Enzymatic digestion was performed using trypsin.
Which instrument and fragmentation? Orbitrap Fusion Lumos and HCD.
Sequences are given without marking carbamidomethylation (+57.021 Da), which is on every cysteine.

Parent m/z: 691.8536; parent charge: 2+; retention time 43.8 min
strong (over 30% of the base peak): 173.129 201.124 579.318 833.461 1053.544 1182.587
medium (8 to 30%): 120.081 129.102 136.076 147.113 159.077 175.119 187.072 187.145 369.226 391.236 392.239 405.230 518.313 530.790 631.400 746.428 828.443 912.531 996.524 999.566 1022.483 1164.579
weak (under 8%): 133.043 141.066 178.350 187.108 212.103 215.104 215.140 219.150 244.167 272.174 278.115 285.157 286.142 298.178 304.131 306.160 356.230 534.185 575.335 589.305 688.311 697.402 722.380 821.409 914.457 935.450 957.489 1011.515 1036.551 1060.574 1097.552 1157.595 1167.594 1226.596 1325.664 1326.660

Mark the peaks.
175.119 y1
306.160 y2
405.230 y3
518.313 y4
631.400 y5
746.428 y6
833.461 y7
996.524 y8
1053.544 y9
1182.587 y10
201.124 b2
1164.579 y10-H2O
173.129 a2
159.077 EG-CO internal
187.072 EG internal
286.142 VEG internal
136.076 immonium Y

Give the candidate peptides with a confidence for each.
1. TVEGYSDIIVMR | almost certain
Further peaks fit a co-eluting peptide: GGYFEMTNLPPR (2+, m/z 691.33): y2 272.174, b3 278.115, y3 369.226, y6 697.402, y7 828.443, y8 957.489